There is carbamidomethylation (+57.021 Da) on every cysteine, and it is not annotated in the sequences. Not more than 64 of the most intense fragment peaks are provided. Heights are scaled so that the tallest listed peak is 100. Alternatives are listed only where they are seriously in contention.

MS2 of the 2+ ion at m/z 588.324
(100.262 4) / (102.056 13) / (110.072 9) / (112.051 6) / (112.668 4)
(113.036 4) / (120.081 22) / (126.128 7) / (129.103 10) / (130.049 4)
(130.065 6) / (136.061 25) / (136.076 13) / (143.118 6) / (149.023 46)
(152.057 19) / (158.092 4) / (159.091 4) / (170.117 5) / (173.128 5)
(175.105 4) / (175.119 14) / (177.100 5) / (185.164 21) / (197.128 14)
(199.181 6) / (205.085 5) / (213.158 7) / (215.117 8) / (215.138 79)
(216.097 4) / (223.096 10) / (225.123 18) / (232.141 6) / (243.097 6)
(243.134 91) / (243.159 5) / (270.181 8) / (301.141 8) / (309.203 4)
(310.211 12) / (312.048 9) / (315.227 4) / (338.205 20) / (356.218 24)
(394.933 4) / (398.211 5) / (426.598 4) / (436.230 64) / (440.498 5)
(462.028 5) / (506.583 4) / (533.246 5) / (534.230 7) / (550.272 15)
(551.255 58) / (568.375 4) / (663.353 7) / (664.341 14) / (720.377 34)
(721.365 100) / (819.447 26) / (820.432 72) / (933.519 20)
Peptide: ELIVGIN[Deamidated]GFGR [very strong]
Modifications: deamidation on N7
Molecular formula: C53H86N14O16
Calculated mass: 1174.6346 Da
Intensity explained: 63%
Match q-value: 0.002
From protein: Glyceraldehyde-3-phosphate dehydrogenase, testis-specific (GAPDHS, Q2KJE5)
Position in protein: 62-72
Protein's organism: Bos taurus
Order taken from the database: E1-L2, G8-F9
Assigned peaks: 721.365 = y7 | 243.134 = b2 | 215.138 = a2 | 820.432 = y8 | 436.230 = y4 | 551.255 = y5 | 356.218 = b3 | 120.081 = imm(F) | 185.164 = int. IV-CO | 338.205 = b3-H2O | 933.519 = y9 | 225.123 = b2-H2O | 175.119 = y1 | 664.341 = y6 | 102.056 = a1 | 215.117 = y2-NH3 | 270.181 = int. IVG | 534.230 = y5-NH3 | 213.158 = int. IV | 232.141 = y2 | 158.092 = y1-NH3

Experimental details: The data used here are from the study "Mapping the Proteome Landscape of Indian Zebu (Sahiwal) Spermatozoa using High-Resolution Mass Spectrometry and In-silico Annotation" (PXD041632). The specimen is from Bos taurus. Protease used: trypsin. Instrument | maXis.